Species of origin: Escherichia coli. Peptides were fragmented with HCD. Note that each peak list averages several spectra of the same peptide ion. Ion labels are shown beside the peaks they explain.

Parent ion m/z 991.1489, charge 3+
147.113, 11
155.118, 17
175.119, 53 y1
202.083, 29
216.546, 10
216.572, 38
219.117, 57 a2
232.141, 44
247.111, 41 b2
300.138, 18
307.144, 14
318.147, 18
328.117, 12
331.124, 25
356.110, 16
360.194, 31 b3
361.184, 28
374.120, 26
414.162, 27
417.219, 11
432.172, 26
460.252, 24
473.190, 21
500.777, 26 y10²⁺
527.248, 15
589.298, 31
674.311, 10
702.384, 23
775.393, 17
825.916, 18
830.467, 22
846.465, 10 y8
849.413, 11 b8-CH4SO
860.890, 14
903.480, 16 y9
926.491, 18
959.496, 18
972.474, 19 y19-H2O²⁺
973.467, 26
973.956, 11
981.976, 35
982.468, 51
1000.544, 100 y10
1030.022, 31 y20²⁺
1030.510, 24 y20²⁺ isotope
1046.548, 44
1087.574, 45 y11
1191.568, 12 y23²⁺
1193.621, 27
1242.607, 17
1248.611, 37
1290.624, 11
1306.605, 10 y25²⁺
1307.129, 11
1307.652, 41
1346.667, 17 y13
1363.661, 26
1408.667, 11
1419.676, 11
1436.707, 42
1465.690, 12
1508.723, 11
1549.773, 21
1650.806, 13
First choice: M[+15.9949]VLETGEHPGALKDMVC[+57.0215]SPGGTTIEAVR
Posterior probability: 90%
PTMs: oxidation on M1 and carbamidomethylation on C17; Elemental formula: C124H207N35O43S3; Share of listed intensity explained: 32%; Backbone bonds with an ion: 10 of 27; From protein: Pyrroline-5-carboxylate reductase (proC, P0A9L8); Protein positions: 214-241; Protein's organism: Escherichia coli; Order taken from the database: M1-V2, E4-T5, G6-H8, P9-M15, V16-C17, G21-V27